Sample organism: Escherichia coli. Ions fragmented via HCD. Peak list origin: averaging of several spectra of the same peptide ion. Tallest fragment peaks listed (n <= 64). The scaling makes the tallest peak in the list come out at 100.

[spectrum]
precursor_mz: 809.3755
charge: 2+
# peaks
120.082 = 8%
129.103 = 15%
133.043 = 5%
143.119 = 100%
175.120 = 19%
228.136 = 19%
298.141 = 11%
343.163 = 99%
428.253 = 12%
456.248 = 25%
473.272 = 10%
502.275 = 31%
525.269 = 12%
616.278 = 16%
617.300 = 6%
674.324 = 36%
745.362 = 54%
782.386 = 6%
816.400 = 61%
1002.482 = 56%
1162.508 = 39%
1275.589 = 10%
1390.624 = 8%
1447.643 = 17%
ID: [Carbamidomethyl]-IGDLC[Carbamidomethyl]WAAGDQQAR
Reliability: 0.99
Bonds covered: 11 of 13
Taxon: Escherichia coli
Order taken from the database: Q11-A13
Fragment matches: 133.043: Imm-C(cam), 143.119: a1, 175.120: y1, 228.136: b2, 343.163: b3, 428.253: a4, 456.248: b4, 502.275: y4, 616.278: b5, 617.300: y5, 674.324: y6, 745.362: y7, 816.400: y8, 1002.482: y9, 1162.508: y10, 1275.589: y11, 1390.624: y12, 1447.643: y13